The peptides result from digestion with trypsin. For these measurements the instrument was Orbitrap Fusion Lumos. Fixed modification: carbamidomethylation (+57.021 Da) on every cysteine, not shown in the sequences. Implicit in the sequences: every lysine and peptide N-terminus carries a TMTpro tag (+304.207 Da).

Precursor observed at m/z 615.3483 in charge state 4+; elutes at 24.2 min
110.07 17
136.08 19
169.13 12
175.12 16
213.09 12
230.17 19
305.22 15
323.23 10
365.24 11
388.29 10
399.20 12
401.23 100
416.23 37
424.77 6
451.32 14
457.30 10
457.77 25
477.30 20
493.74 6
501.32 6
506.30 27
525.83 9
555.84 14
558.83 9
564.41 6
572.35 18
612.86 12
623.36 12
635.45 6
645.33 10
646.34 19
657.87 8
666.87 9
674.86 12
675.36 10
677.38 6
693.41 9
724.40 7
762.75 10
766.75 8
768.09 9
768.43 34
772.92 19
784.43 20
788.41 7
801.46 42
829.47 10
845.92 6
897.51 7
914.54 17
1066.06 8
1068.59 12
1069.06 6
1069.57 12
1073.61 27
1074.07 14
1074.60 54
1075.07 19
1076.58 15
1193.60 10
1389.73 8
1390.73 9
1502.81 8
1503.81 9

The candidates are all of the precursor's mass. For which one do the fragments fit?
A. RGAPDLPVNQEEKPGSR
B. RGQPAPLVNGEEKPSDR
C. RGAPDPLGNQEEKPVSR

Final answer: A, RGAPDLPVNQEEKPGSR.

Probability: 99%
Peaks accounted for: 175.12 = y1; 416.23 = y4; 424.77 = y5++; 674.86 = y9++; 724.40 = y10++; 772.92 = y11++; 829.47 = y12++; 801.46 = b5; 401.23 = b5++; 914.54 = b6; 457.77 = b6++; 506.30 = b7++; 555.84 = b8++; 612.86 = b9++; 399.20 = y4-NH3; 501.32 = b2-NH3; 572.35 = b3-NH3; 784.43 = b5-NH3; 897.51 = b6-NH3; 213.09 = internal PD; 305.22 = tag ion